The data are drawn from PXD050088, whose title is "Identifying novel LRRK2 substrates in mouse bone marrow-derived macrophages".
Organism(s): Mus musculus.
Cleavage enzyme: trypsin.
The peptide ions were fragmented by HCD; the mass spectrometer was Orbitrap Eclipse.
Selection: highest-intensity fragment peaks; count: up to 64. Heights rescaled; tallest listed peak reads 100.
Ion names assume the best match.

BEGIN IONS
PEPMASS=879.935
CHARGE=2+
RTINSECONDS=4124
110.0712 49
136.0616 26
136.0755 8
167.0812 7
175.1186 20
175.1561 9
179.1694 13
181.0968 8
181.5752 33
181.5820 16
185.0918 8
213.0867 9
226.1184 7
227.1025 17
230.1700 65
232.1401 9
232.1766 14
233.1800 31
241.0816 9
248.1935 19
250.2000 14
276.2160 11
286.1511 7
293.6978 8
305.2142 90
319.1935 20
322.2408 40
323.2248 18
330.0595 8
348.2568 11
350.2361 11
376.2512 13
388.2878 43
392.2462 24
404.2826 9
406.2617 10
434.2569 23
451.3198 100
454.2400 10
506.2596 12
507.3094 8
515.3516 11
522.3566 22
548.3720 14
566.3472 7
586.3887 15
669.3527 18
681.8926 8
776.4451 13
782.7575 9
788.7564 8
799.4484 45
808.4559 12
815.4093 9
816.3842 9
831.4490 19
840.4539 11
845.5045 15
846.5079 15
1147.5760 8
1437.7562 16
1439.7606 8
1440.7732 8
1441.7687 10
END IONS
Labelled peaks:
451.32 → y1 +K[+304.2071]
566.35 → y2 +D
392.25 → b1 +[+304.2071]-S
669.35 → b3 +YN
816.38 → b4 +M[+15.9949]
845.50 → y5-H3PO4
136.08 → Y immonium
305.21 → intact tag
846.51 → y5-H3PO4 isotope
Interpretation: [+304.2071]-SYNM[+15.9949]PS[+79.9663]LDK[+304.2071], secure, 99%
Modifications: a TMTpro tag on the N-terminus, oxidation on M4, phosphorylation on S6 and a TMTpro tag on K9 | Elemental formula: C61[13C]14H122N13[15N]4O26PS | Calculated monoisotopic mass: 1757.8556 Da | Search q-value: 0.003 | Protein: Melanoma inhibitory activity protein 2 (Mia2, Q91ZV0) | Position in protein: 1235-1243 | Taxon: Mus musculus | Precursor neutral mass: 1757.855 Da | Residues the ladder does not order: Y2-N3, P5-L7